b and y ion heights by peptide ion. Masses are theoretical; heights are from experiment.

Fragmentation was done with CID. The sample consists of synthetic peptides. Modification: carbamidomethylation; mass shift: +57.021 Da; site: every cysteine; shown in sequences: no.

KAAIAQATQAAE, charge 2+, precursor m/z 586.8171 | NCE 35
200.14  50 [b2]
219.10  160 [y2]
271.18  60 [b3]
290.13  100 [y3]
327.70  60 [b7 2+]
384.26  430 [b4]
418.19  140 [y4]
442.25  90 [b9 2+]
455.30  400 [b5]
477.77  679 [b10 2+]
513.29  999 [b11 2+]
519.24  240 [y5]
654.39  250 [b7]
718.34  330 [y7]
755.44  300 [b8]
789.37  440 [y8]
883.50  460 [b9]
902.46  80 [y9]
954.54  589 [b10]
973.49  30 [y10]
1025.57  300 [b11]

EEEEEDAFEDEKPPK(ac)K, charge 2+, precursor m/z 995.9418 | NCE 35
317.22  40 [y2]
388.14  50 [b3]
414.27  110 [y3]
511.32  999 [y4]
517.18  20 [b4]
580.30  20 [y9 2+]
615.82  90 [y10 2+]
639.42  260 [y5]
646.22  40 [b5]
673.34  40 [y11 2+]
737.86  90 [y12 2+]
740.78  20 [b12 2+]
761.25  80 [b6]
768.46  490 [y6]
789.31  20 [b13 2+]
802.38  90 [y13 2+]
832.28  170 [b7]
837.84  20 [b14 2+]
866.90  160 [y14 2+]
883.49  300 [y7]
922.89  80 [b15 2+]
931.42  450 [y15 2+]
979.35  170 [b8]
1012.53  230 [y8]
1108.40  110 [b9]
1159.60  360 [y9]
1223.42  190 [b10]
1230.64  330 [y10]
1345.66  180 [y11]
1352.46  180 [b11]
1474.71  50 [y12]
1480.56  180 [b12]
1577.61  20 [b13]
1603.75  20 [y13]
1844.77  30 [b15]

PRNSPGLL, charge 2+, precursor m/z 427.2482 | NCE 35
132.10  50 [y1]
245.19  40 [y2]
254.16  20 [b2]
305.16  40 [b6 2+]
361.70  999 [b7 2+]
368.20  10 [b3]
399.26  120 [y4]
455.24  130 [b4]
609.31  210 [b6]
722.39  300 [b7]

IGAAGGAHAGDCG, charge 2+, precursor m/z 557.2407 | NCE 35
171.11  30 [b2]
236.07  40 [y2]
242.15  80 [b3]
313.19  60 [b4]
351.10  10 [y3]
370.21  30 [b5]
401.15  30 [y9 2+]
408.12  20 [y4]
427.23  30 [b6]
436.67  30 [y10 2+]
439.71  30 [b11 2+]
472.19  130 [y11 2+]
479.16  999 [y5]
498.27  60 [b7]
500.70  60 [y12 2+]
519.72  380 [b12 2+]
616.21  60 [y6]
635.33  70 [b8]
687.25  60 [y7]
706.36  50 [b9]
744.27  140 [y8]
763.38  40 [b10]
801.29  420 [y9]
872.33  160 [y10]
878.41  120 [b11]
943.37  60 [y11]
1000.39  90 [y12]

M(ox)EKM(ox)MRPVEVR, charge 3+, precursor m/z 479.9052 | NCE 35
175.12  40 [y1]
274.19  679 [y2]
420.18  120 [b6 2+]
443.75  120 [y7 2+]
517.27  280 [y8 2+]
518.24  80 [b8 2+]
581.32  280 [y9 2+]
582.76  999 [b9 2+]
599.35  160 [y5]
632.30  40 [b10 2+]

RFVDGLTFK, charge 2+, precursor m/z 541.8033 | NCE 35
254.66  20 [y4 2+]
259.64  20 [b4 2+]
283.17  10 [y5 2+]
294.18  260 [y2]
304.18  20 [b2]
395.23  230 [y3]
403.25  180 [b3]
463.75  40 [y8 2+]
468.75  30 [b8 2+]
508.31  40 [y4]
518.27  999 [b4]
565.33  839 [y5]
575.29  80 [b5]
680.36  220 [y6]
688.38  230 [b6]
779.43  30 [y7]
789.43  400 [b7]
926.50  60 [y8]
936.49  390 [b8]

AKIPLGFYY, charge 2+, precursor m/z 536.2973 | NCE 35
182.08  130 [y1]
200.14  440 [b2]
313.22  350 [b3]
345.14  490 [y2]
410.28  40 [b4]
445.76  120 [b8 2+]
492.21  40 [y3]
523.36  230 [b5]
549.23  60 [y4]
580.38  60 [b6]
662.32  40 [y5]
727.45  480 [b7]
759.37  839 [y6]
872.46  999 [y7]
890.51  380 [b8]

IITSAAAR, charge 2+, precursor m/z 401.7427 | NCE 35
175.12  20 [y1]
227.18  350 [b2]
246.16  10 [y2]
288.66  10 [y6 2+]
317.19  50 [y3]
328.22  50 [b3]
388.23  40 [y4]
475.26  80 [y5]
486.29  30 [b5]
576.31  999 [y6]
689.39  20 [y7]

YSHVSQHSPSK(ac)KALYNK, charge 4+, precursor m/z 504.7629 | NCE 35
147.11  10 [y1]
244.12  10 [b4 2+]
251.10  70 [b2]
261.16  20 [y2]
304.67  30 [y5 2+]
351.66  40 [b6 2+]
364.21  20 [y9 3+]
368.72  10 [y6 2+]
370.84  20 [b10 3+]
388.16  70 [b3]
393.22  30 [y10 3+]
420.19  150 [b7 2+]
424.22  100 [y3]
427.54  20 [b11 3+]
438.91  100 [y11 3+]
453.77  20 [y7 2+]
463.71  240 [b8 2+]
470.24  50 [b12 3+]
481.60  70 [y12 3+]
487.23  180 [b4]
493.92  110 [b13 3+]
497.29  50 [y8 2+]
510.61  30 [y13 3+]
531.61  30 [b14 3+]
537.30  130 [y4]
543.63  140 [y14 3+]
545.82  430 [y9 2+]
555.75  30 [b10 2+]
574.26  20 [b5]
585.97  100 [b15 3+]
589.33  999 [y10 2+]
608.34  150 [y5]
618.33  240 [y16 3+]
623.98  80 [b16 3+]
640.80  60 [b11 2+]
657.86  70 [y11 2+]
702.32  40 [b6]
704.85  40 [b12 2+]
736.44  20 [y6]
740.37  20 [b13 2+]
765.41  50 [y13 2+]
814.94  20 [y14 2+]
839.38  10 [b7]

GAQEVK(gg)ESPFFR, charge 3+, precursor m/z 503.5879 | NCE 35
175.12  55 [y1]
257.12  55 [b3]
283.66  500 [y4 2+]
322.19  92 [y2]
327.17  222 [y5 2+]
364.19  111 [b6 2+]
386.17  92 [b4]
391.70  55 [y6 2+]
428.71  130 [b7 2+]
469.26  167 [y3]
472.23  370 [b8 2+]
485.24  999 [b5]
512.76  222 [y7 2+]
562.30  222 [y8 2+]
566.31  980 [y4]
594.29  55 [b10 2+]
626.82  278 [y9 2+]
653.34  278 [y5]
690.85  259 [y10 2+]
727.37  92 [b6]
782.38  111 [y6]
856.42  74 [b7]
943.45  111 [b8]

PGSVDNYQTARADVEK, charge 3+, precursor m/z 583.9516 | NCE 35
242.11  42 [b3]
341.18  42 [b4]
375.22  125 [y3]
445.24  21 [y8 2+]
456.21  208 [b5]
509.27  42 [y9 2+]
561.29  42 [y5]
570.25  42 [b6]
590.80  21 [y10 2+]
595.28  21 [b11 2+]
647.82  270 [y11 2+]
688.32  354 [b13 2+]
705.34  291 [y12 2+]
717.39  21 [y6]
733.32  21 [b7]
737.85  42 [b14 2+]
754.87  125 [y13 2+]
788.43  42 [y7]
798.39  312 [y14 2+]
802.37  208 [b15 2+]
826.90  999 [y15 2+]
889.47  21 [y8]

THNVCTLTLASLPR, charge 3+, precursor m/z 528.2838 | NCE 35
175.12  73 [y1]
226.62  61 [b4 2+]
239.11  24 [b2]
272.17  341 [y2]
328.71  85 [y6 2+]
353.16  12 [b3]
357.16  49 [b6 2+]
379.23  171 [y7 2+]
385.26  366 [y3]
413.70  158 [b7 2+]
435.77  73 [y8 2+]
452.23  73 [b4]
464.22  292 [b8 2+]
472.29  999 [y4]
486.30  97 [y9 2+]
520.76  268 [b9 2+]
543.32  962 [y5]
556.28  646 [b10 2+]
566.31  24 [y10 2+]
599.80  317 [b11 2+]
612.26  73 [b5]
615.85  37 [y11 2+]
656.41  500 [y6]
672.87  37 [y12 2+]
704.87  73 [b13 2+]
713.30  73 [b6]
757.46  207 [y7]
826.39  134 [b7]
870.54  37 [y8]
927.44  110 [b8]

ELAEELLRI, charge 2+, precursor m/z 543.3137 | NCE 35
243.13  70 [b2]
288.20  280 [y2]
314.17  20 [b3]
386.73  10 [y6 2+]
401.29  270 [y3]
422.25  50 [y7 2+]
443.21  60 [b4]
477.77  999 [b8 2+]
478.79  20 [y8 2+]
514.37  719 [y4]
572.26  30 [b5]
643.41  240 [y5]
685.34  40 [b6]
772.46  110 [y6]
798.42  60 [b7]
843.49  150 [y7]
954.53  180 [b8]
956.58  10 [y8]

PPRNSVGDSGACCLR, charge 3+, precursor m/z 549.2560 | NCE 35
175.12  50 [y1]
233.13  20 [b4 2+]
276.65  40 [b5 2+]
288.20  60 [y2]
304.64  140 [y4 2+]
326.18  120 [b6 2+]
340.15  100 [y5 2+]
351.21  20 [b3]
354.69  30 [b7 2+]
368.67  70 [y6 2+]
412.18  999 [y7 2+]
448.23  280 [y3]
455.72  170 [b9 2+]
465.26  70 [b4]
469.69  20 [y8 2+]
484.23  130 [b10 2+]
498.21  40 [y9 2+]
519.75  200 [b11 2+]
552.29  20 [b5]
591.26  40 [y11 2+]
599.77  50 [b12 2+]
608.26  699 [y4]
651.36  200 [b6]
679.30  290 [y5]
708.38  130 [b7]
726.33  190 [y13 2+]
736.32  549 [y6]
774.85  400 [y14 2+]
823.41  719 [b8]
910.44  30 [b9]
938.38  50 [y8]
967.46  30 [b10]
995.40  200 [y9]
1038.50  30 [b11]